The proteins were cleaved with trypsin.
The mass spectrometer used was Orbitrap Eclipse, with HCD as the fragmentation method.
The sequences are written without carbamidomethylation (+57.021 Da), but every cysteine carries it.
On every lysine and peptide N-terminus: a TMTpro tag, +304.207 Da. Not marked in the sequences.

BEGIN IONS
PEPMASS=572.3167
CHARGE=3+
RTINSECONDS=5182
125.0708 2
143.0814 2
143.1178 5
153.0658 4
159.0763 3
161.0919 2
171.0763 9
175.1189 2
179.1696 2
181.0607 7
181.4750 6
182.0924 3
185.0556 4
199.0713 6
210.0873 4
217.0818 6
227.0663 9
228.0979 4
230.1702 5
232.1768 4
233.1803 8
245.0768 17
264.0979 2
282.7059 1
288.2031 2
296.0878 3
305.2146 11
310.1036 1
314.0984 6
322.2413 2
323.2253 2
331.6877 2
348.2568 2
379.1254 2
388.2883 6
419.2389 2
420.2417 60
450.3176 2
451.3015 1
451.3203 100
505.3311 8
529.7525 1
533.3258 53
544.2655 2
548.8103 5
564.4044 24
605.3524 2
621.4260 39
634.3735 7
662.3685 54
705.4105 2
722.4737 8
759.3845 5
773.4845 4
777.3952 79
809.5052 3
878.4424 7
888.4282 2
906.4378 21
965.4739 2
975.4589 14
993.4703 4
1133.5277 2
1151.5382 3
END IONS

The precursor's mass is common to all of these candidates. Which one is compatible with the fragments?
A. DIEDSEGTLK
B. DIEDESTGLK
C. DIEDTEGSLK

B

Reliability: 0.99
What each peak is: {"y1": 451.3203, "y2": 564.4044, "y2++": 282.7059, "y3": 621.4260, "y4": 722.4737, "y5": 809.5052, "b1": 420.2417, "b2": 533.3258, "b3": 662.3685, "b4": 777.3952, "b5": 906.4378, "b6": 993.4703, "b8": 1151.5382, "b4-H2O": 759.3845, "b5-H2O": 888.4282, "b6-H2O": 975.4589, "b8-H2O": 1133.5277, "a2": 505.3311, "a3": 634.3735, "a5": 878.4424, "a6": 965.4739, "internal-TG": 159.0763, "internal-ES-H2O": 199.0713, "internal-ES": 217.0818, "internal-ED-H2O": 227.0663, "internal-ED": 245.0768, "intact tag": 305.2146}